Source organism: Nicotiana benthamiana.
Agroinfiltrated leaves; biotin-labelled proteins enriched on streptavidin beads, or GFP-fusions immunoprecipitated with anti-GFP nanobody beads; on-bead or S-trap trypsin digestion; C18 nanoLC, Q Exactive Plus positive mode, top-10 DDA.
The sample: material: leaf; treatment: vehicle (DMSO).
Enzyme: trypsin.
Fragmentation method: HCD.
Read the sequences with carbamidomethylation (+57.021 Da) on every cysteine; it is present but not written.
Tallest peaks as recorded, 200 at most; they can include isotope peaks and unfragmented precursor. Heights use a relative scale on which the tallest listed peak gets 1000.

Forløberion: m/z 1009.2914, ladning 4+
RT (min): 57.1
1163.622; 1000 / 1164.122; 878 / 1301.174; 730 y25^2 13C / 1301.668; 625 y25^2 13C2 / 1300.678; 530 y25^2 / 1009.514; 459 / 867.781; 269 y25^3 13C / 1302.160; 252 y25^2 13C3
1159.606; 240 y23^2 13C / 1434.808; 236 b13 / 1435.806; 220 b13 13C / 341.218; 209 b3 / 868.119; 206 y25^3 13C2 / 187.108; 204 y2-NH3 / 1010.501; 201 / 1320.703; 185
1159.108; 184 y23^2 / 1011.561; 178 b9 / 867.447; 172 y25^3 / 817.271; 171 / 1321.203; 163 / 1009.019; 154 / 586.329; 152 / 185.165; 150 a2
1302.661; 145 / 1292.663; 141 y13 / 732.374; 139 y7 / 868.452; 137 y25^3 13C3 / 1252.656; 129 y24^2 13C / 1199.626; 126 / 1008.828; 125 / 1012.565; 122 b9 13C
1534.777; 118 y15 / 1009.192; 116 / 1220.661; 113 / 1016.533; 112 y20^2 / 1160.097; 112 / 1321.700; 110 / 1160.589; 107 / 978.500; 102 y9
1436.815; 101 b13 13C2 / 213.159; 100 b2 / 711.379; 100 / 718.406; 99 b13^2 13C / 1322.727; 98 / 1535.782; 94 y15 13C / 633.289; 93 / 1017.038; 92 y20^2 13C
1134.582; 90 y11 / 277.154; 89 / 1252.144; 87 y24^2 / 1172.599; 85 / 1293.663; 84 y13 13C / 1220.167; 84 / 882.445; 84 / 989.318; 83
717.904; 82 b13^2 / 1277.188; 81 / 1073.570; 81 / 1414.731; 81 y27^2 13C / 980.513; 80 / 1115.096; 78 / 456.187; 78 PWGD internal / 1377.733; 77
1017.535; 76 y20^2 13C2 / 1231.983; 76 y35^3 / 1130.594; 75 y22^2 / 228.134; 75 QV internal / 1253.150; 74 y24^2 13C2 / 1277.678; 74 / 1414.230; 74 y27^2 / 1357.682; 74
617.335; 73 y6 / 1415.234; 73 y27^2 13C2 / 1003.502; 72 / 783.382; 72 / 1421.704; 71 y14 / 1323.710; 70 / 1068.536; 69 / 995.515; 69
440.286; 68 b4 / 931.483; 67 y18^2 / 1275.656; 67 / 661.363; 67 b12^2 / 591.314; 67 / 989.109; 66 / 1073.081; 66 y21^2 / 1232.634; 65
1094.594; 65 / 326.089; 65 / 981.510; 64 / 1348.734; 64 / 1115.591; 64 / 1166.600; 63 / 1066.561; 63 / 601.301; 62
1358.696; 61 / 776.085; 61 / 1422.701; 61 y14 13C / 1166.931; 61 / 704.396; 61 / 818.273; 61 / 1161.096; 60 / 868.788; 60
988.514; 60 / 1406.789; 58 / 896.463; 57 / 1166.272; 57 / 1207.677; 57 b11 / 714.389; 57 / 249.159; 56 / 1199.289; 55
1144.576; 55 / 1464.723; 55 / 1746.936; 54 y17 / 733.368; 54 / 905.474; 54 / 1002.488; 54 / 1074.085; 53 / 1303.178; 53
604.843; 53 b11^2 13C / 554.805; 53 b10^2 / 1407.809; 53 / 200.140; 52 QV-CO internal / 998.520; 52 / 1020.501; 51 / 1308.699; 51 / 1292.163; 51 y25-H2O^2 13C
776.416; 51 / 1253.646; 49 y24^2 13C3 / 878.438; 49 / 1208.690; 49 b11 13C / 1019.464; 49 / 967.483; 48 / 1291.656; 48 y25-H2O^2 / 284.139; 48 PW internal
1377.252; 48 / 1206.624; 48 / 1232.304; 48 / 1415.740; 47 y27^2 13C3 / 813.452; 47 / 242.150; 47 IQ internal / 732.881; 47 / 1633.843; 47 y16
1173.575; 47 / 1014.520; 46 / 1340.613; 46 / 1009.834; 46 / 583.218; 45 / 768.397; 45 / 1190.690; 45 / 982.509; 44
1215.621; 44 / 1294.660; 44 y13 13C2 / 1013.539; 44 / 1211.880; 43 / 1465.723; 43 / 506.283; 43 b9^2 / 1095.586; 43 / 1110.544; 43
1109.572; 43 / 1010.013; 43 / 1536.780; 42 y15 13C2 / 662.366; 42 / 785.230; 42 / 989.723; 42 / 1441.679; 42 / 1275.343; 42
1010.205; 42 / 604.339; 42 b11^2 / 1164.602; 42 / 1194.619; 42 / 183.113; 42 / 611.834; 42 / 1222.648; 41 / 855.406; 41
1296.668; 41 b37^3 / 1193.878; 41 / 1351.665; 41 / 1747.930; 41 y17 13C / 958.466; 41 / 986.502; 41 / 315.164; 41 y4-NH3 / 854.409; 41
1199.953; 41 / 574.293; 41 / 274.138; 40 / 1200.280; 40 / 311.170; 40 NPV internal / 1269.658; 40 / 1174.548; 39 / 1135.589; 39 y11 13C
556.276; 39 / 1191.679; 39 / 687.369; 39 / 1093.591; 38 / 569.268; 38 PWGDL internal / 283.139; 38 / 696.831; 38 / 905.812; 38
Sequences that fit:
  VIQVVSDRNPVNLPWGDLGIDLVIEGTGVFVDREGAGK (99%)
Molecular formula: C180H289N49O56; Precursor mass error: +2.3 ppm; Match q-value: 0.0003; Precursor neutral mass: 4033.136 Da; Order not shown by the fragments: V1-I2, V5-N9, G19-I20, G26-T27, G28-V29, F30-V31, R33-G37